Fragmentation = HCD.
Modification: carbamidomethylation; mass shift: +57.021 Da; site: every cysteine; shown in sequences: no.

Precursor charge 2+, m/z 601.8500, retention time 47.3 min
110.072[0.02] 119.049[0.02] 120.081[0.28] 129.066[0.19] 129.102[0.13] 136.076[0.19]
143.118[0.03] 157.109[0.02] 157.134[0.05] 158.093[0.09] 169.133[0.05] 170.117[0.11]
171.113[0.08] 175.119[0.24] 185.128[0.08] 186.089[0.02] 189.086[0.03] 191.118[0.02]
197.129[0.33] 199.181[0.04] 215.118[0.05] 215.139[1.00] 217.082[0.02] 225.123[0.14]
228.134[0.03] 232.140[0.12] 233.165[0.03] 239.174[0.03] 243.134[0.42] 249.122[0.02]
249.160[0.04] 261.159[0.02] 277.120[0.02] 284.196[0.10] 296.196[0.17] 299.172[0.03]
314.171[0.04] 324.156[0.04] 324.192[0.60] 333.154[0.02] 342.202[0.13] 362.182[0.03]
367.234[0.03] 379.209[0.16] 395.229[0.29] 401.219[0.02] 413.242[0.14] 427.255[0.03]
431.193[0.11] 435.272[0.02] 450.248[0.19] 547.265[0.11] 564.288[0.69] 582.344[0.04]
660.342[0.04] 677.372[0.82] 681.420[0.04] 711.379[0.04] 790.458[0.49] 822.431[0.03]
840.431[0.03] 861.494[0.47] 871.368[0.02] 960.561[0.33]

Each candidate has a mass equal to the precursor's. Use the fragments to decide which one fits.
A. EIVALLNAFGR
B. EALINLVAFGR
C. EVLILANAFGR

A, sequence EIVALLNAFGR. Matched ions (b and y): 12 for A, 6 for B and 7 for C.

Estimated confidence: 0.99
Explained peaks: 215.139 is a(2), 677.372 is y(6), 564.288 is y(5), 324.192 is b(3)-H2O, 790.458 is y(7), 861.494 is y(8), 243.134 is b(2), 960.561 is y(9), 395.229 is b(4)-H2O, 120.081 is immonium F, 175.119 is y(1), 450.248 is y(4), 379.209 is y(3), 413.242 is b(4), 225.123 is b(2)-H2O, 342.202 is b(3), 232.140 is y(2), 547.265 is y(5)-NH3, 284.196 is internal IVA, 158.093 is y(1)-NH3, 171.113 is internal VA, 185.128 is internal AL, 157.134 is internal AL-CO, 660.342 is y(6)-NH3, 143.118 is internal VA-CO, 299.172 is internal LNA, 362.182 is y(3)-NH3, 228.134 is internal LN, 333.154 is internal NAF, 186.089 is internal NA, 157.109 is y(1)-H2O